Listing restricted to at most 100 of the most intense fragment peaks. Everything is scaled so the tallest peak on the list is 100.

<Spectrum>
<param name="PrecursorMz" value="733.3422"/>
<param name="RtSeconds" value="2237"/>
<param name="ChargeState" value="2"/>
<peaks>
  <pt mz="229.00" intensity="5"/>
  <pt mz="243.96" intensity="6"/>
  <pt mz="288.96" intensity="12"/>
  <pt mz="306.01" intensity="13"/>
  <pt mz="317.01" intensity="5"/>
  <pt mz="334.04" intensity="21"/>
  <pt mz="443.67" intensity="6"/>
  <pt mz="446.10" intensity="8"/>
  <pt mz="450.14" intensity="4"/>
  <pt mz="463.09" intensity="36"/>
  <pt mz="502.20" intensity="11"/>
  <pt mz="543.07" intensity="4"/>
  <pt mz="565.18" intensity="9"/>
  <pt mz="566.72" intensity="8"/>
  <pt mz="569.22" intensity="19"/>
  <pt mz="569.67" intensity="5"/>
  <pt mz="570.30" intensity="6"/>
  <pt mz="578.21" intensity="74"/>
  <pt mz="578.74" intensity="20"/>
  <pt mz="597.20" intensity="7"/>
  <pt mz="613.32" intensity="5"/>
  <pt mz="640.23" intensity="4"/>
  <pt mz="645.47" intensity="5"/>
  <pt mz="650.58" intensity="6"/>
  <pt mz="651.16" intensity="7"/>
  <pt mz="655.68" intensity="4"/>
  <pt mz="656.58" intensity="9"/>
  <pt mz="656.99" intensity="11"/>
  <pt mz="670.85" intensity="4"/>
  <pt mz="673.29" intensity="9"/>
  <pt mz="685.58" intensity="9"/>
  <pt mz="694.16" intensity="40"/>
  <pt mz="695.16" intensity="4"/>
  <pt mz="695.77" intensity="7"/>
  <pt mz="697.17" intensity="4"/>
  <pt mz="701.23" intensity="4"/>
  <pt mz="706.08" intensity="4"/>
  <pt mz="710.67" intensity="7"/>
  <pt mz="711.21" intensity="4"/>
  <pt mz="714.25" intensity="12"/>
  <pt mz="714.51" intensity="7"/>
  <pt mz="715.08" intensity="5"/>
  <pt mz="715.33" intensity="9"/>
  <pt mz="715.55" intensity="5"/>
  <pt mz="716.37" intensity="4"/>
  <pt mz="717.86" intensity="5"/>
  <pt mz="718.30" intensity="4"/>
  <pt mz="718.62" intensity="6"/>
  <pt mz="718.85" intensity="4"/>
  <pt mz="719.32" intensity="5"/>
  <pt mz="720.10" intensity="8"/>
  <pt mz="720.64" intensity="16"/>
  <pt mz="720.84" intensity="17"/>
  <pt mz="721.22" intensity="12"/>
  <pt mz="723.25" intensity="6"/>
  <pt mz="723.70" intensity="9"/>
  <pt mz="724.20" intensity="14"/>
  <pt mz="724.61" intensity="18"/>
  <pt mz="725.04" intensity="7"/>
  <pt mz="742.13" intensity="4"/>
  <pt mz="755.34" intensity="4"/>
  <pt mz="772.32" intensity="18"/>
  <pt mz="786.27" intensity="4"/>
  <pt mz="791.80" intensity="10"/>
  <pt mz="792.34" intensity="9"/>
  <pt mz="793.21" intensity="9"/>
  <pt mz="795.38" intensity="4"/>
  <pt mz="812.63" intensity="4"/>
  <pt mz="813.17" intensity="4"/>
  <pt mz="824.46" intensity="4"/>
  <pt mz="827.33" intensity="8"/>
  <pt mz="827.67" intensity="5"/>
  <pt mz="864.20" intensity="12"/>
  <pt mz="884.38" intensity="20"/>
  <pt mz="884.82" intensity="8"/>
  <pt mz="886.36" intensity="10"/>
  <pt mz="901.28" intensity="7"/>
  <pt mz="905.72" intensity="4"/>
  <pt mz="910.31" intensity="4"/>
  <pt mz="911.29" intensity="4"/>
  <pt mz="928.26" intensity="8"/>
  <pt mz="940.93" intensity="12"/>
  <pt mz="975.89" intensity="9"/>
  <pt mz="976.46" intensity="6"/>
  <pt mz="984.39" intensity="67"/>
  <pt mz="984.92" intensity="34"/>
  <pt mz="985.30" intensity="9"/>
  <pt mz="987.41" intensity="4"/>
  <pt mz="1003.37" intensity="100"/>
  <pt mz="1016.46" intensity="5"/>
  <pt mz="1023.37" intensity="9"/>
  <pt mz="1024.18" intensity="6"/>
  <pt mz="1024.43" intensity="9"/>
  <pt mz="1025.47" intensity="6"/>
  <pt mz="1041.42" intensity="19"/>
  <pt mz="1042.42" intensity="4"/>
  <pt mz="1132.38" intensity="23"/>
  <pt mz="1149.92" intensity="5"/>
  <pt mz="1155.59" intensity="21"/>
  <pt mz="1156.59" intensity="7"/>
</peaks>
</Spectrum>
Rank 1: WFEPLVEDM(ox)QR
Confidence in the match: 99%
Close rivals: none close
Modified residues: oxidation on M9; Formula: C66H96N16O20S; Monoisotopic mass: 1464.6708 Da; Error: -0.6 ppm; Matched intensity: 29%; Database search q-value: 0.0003; Protein: Apolipoprotein E (APOE, P02649); Residues: 282-292; Specificity: one end was not made by the enzyme; Order taken from the database: P4-L5, M9-R11
Fragment annotation: a2 (306.01) | b2 (334.04) | y3 (450.14) | b3 (463.09) | y8^2 (502.20) | y4 (565.18) | y10^2 (640.23) | b5 (673.29) | y5 (694.16) | y5+i (695.16) | precursor-H2O^2 (724.20) | b6 (772.32) | y6 (793.21) | b7 (901.28) | y8 (1003.37) | b8 (1016.46) | y9 (1132.38)

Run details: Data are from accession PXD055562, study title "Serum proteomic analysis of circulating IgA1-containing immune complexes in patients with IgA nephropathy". The origin of the sample is Homo sapiens. Digestion of the proteins employed trypsin. Tandem mass spectra were obtained on LTQ Orbitrap Velos by means of CID fragmentation. MS2 resolution: low (0.5 m/z tolerance).